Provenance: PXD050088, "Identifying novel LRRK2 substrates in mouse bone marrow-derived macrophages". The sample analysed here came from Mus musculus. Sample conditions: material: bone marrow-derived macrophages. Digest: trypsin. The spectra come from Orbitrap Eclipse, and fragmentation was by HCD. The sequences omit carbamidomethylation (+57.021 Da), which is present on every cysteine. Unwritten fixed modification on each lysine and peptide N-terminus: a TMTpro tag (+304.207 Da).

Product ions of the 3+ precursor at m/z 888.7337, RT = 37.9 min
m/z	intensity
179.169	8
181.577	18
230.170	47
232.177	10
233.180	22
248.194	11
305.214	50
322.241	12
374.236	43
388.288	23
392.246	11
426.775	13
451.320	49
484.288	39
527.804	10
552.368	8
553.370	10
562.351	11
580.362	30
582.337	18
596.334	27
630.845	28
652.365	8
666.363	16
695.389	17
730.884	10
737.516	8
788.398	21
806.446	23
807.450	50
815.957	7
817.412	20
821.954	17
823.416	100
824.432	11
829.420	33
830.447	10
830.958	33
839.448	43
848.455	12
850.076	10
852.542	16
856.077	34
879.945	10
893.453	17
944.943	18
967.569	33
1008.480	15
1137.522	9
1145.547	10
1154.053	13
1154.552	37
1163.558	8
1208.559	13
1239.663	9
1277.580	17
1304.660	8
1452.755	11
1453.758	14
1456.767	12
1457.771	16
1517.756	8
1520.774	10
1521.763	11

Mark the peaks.
* 451.320 = y1 +K
* 580.362 = y2 +E
* 695.389 = y3 +D
* 824.432 = y4 +E
* 737.516 = b1 +K
* 852.542 = b2 +D
* 426.775 = b2^2+
* 967.569 = b3 +D
* 484.288 = b3^2+
* 527.804 = b4^2+ +S
* 596.334 = b5^2+ +H
* 562.351 = y2-H2O
* 893.453 = y5-H3PO4
* 1008.480 = y6-H3PO4
* 1137.522 = y7-H3PO4
* 1208.559 = y8-H3PO4
* 630.845 = b6-H3PO4^2+
* 666.363 = b7-H3PO4^2+
* 730.884 = b8-H3PO4^2+
* 788.398 = b9-H3PO4^2+
* 856.077 = prec-H3PO4^3+
* 305.214 = whole tag

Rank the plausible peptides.
#1 KDDSHS(ph)AEDS(ph)EDEK (99%)

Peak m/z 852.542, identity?
It is b2 at m/z 852.542: the first 2 residues (KD), charge 1+.